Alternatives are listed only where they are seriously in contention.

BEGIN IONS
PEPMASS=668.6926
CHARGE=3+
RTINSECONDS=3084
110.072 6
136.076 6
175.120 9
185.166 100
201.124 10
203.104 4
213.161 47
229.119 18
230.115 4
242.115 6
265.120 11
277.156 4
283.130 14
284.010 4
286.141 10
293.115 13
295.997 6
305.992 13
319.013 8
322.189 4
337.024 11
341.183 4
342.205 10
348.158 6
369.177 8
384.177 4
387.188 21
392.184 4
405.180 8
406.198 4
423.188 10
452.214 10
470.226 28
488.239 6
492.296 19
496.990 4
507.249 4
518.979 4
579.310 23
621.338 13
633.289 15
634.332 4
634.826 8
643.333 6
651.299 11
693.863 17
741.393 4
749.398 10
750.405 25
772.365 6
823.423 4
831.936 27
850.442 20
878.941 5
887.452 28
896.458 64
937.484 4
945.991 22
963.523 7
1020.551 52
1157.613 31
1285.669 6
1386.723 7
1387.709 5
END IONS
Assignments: Imm-H (110.072), Imm-Y (136.076), y1 (175.120), a2 (185.166), int(VE-CO) (201.124), b2 (213.161), int(VE) (229.119), int(TQ) (230.115), int(EY-CO) (265.120), int(YL) (277.156), int(EY) (293.115), y2 (322.189), b3 (342.205), int(VEY) (392.184), int(EYL) (406.198), y4 (492.296), int(EYLT) (507.249), y10^2 (579.310), y5 (621.338), y11-H2O^2 (634.332), y11-NH3^2 (634.826), y11^2 (643.333), y12^2 (693.863), y13-H2O^2 (741.393), y6 (749.398), y13^2 (750.405), y14-NH3^2 (823.423), y14^2 (831.936), y7 (850.442), y15-H2O^2 (887.452), y15^2 (896.458), y16-NH3^2 (937.484), y16^2 (945.991), y8 (963.523), y9 (1020.551), y10 (1157.613), y11 (1285.669), y12 (1386.723)
Possible peptides:
* IVEYLTQHGLTQEGLFR (very strong, 99%)
Mods: none | Elemental formula: C91H142N24O27 | Monoisotopic mass: 2003.0476 Da | Share of listed intensity explained: 74% | From protein: Protein FAM13A (FAM13A, O94988) | Residues: 65-81 | Organism: Homo sapiens | Neutral mass: 2003.056 Da

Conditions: Source species: Homo sapiens. Fragmented by HCD.